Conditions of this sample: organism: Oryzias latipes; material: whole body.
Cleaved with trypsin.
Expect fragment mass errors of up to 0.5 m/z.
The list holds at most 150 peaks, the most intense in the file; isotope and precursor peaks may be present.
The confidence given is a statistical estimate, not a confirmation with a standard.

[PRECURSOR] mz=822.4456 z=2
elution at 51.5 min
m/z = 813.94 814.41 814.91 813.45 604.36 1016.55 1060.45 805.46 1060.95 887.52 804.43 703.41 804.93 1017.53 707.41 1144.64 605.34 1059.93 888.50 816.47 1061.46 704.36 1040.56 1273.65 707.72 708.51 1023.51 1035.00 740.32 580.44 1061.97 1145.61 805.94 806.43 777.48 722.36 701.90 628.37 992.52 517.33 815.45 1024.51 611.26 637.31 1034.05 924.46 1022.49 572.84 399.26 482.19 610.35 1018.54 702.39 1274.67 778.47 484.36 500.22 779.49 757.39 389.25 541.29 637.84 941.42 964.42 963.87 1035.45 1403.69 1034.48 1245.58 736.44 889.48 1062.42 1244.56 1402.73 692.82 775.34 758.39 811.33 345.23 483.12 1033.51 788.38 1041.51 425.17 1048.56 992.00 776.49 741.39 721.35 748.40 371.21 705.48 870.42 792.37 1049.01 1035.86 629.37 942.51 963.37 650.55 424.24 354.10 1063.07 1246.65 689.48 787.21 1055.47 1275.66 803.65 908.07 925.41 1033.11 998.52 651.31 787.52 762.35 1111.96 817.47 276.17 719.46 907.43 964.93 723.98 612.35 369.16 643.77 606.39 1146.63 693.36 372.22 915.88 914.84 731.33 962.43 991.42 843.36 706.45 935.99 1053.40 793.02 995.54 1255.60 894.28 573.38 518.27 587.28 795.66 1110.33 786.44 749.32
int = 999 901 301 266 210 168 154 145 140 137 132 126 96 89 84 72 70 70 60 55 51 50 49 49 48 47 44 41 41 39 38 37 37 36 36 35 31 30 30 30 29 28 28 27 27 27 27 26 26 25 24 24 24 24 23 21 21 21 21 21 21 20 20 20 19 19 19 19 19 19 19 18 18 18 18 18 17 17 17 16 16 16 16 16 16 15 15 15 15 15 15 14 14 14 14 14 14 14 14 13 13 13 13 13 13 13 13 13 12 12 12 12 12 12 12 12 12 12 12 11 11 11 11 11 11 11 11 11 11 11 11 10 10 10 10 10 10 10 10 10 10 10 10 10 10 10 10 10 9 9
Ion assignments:
389.25 y3
482.19 b4-H2O
517.33 y4
518.27 y4 iso1
572.84 y10 2+
604.36 y5
605.34 y5 iso1
610.35 b5-H2O
611.26 b5-NH3
612.35 b5-NH3 iso1
637.31 y11 2+
701.90 y12 2+
703.41 y6
704.36 y6 iso1
740.32 b6-NH3
741.39 b6-NH3 iso1
757.39 b6
813.45 precursor-H2O 2+
814.41 precursor-NH3 2+
816.47 y7
817.47 y7 iso1
887.52 y8
888.50 y8 iso1
924.46 b8-NH3
925.41 b8-NH3 iso1
1016.55 y9
1017.53 y9 iso1
1022.49 b9-H2O
1023.51 b9-NH3
1024.51 b9-NH3 iso1
1040.56 b9
1041.51 b9 iso1
1144.64 y10
1145.61 y10 iso1
1273.65 y11
1274.67 y11 iso1
What it could be:
1. QLEEKEALVSQLTR: 0.99
Formula: C70H122N20O25; Precursor error: -7.5 ppm; Backbone bonds with an ion: 10 of 13; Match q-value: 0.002; Measured neutral mass: 1642.877 Da; Stretches of unproven order: Q1-L2, L12-R14